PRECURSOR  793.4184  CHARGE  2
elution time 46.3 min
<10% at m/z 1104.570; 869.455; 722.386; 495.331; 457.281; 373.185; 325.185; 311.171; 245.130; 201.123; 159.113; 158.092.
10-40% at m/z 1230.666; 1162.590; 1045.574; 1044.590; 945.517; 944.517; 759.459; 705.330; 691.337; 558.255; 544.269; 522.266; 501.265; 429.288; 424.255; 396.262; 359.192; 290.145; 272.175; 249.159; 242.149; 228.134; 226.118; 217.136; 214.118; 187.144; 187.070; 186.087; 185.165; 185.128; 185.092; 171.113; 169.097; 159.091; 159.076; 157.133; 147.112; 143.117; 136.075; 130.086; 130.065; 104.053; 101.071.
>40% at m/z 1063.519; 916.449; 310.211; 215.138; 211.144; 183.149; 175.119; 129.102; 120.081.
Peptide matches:
* GGVPLVFPQFGQPDK | almost certain
Modifications: none | Formula: C75H112N18O20 | Theoretical neutral mass: 1584.8300 Da | Precursor mass error: -4.9 ppm | Explained intensity: 34% | Bond coverage: 9 of 14 | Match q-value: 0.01 | Measured neutral mass: 1584.822 Da
Assignments: 147.112 is y1 | 359.192 is y3 | 544.269 is y5 | 691.337 is y6 | 916.449 is y8 | 1063.519 is y9 | 1162.590 is y10 | 214.118 is b3 | 311.171 is b4 | 424.255 is b5 | 129.102 is y1-H2O | 130.086 is y1-NH3 | 396.262 is a5 | 310.211 is internal-VPL | 373.185 is internal-FPQ | 457.281 is internal-PLVF | 101.071 is imm Q | 120.081 is imm F

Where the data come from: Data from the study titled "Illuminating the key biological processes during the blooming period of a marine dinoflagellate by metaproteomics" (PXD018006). Sample: Prorocentrum donghaiense. The sample: material: cells (field phytoplankton); setting: coastal sea, dinoflagellate bloom area; extract: tryptic peptides, high-pH reversed-phase fraction. Digestion was done with trypsin. How were the spectra acquired? On Q Exactive HF, using HCD.